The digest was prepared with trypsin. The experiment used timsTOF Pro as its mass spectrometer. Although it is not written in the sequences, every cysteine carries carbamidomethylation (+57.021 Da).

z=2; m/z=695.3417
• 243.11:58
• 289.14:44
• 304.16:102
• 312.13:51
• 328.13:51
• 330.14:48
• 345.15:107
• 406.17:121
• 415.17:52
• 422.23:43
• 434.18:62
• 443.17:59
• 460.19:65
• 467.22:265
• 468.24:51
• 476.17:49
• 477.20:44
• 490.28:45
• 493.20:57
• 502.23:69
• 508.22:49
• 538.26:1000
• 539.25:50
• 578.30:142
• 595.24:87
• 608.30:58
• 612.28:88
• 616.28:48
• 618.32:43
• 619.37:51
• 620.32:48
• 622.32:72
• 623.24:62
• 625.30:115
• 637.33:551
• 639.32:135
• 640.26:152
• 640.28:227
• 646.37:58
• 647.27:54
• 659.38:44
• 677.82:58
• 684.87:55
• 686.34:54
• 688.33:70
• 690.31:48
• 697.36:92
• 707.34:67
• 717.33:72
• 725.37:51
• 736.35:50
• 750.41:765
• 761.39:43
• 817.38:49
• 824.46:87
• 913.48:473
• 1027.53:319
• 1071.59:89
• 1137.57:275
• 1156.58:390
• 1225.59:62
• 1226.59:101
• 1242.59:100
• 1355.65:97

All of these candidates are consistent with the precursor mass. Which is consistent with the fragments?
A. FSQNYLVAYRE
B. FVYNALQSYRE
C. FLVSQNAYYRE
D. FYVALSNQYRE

Answer: A
Matches among the b and y ions: 11 for A, 3 for B, 3 for C and 3 for D.

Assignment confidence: 99%
What each peak is: 304.16 y2, 467.22 y3, 538.26 y4, 637.33 y5, 750.41 y6, 913.48 y7, 1027.53 y8, 578.30 y9++, 1242.59 y10, 477.20 b4, 640.28 b5, 620.32 y5-NH3, 1137.57 y9-H2O, 345.15 b3-H2O, 460.19 b4-NH3, 623.24 b5-NH3, 1225.59 b10-NH3, 686.34 precursor-H2O++, 406.17 QNY internal, 493.20 SQNY internal